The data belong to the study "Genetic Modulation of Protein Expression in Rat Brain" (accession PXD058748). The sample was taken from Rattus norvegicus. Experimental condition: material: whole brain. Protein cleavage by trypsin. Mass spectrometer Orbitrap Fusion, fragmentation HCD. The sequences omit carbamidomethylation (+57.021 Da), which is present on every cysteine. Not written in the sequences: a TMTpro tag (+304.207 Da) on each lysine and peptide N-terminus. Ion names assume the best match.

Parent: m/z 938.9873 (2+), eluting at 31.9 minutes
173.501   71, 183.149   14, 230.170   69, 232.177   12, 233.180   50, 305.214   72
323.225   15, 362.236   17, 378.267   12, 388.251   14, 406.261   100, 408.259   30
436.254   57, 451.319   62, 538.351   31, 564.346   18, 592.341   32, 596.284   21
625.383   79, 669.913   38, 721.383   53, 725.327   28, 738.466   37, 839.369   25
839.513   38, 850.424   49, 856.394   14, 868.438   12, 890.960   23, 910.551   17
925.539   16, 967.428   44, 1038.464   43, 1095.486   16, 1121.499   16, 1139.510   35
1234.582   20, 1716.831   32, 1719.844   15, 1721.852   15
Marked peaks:
* 451.319 = y1
* 538.351 = y2
* 625.383 = y3
* 738.466 = y4
* 839.513 = y5
* 910.551 = y6
* 436.254 = b1
* 596.284 = b2
* 725.327 = b3
* 839.369 = b4
* 967.428 = b5
* 1038.464 = b6
* 1139.510 = b7
* 1121.499 = b7-H2O
* 1234.582 = b8-H2O
* 408.259 = a1
* 305.214 = cleaved tag
Interpretation: MCENQATISSK (0.99)
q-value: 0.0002
Protein match: Albumin (Alb, P02770)
Neutral mass: 1875.960 Da
Stretches of unproven order: none